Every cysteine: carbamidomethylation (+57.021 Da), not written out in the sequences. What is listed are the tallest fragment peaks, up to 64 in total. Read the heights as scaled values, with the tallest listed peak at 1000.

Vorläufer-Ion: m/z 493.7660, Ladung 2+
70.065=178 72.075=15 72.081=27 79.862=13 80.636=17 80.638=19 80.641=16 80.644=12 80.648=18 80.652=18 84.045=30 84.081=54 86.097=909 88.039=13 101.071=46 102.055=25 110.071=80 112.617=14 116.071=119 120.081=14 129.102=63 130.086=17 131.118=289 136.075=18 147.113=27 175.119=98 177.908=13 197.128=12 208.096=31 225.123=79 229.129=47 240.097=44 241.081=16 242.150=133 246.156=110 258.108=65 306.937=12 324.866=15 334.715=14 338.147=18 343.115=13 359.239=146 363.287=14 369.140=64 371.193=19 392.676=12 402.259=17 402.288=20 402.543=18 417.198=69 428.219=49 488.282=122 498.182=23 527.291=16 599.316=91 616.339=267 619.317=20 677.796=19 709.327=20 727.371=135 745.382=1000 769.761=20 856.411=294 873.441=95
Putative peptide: LQEQEIAR - confident
Elemental formula: C41H71N13O15; Precursor error: -1.8 ppm; Explained intensity: 71%; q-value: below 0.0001; Protein match: Putative p30 dbc protein (A0A3Q0KUN0); Protein positions: 901-908; Protein's organism: Schistosoma mansoni; Order taken from the database: none
Fragment ions:
y1	175.119
y2	246.156
y3	359.239
y4	488.282
y5	616.339
y6	745.382
y7	873.441
b2	242.150
b3	371.193
y2-NH3	229.129
y5-NH3	599.316
y6-H2O	727.371
y7-NH3	856.411
y7-H2O^2	428.219
b2-NH3	225.123
internal QE-H2O	240.097
internal QE	258.108
Imm-E-H2O	84.045
Imm-L/I	86.097
Imm-Q	101.071
Imm-E	102.055

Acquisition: Sample source (organism): Schistosoma mansoni. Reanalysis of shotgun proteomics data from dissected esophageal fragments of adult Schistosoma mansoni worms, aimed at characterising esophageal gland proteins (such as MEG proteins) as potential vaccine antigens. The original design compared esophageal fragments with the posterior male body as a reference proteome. Experimental condition: material: esophageal fragment of adult worm; time: adult, 45 days after mouse infection. The digesting enzyme was trypsin. The experiment used Q Exactive HF as its mass spectrometer.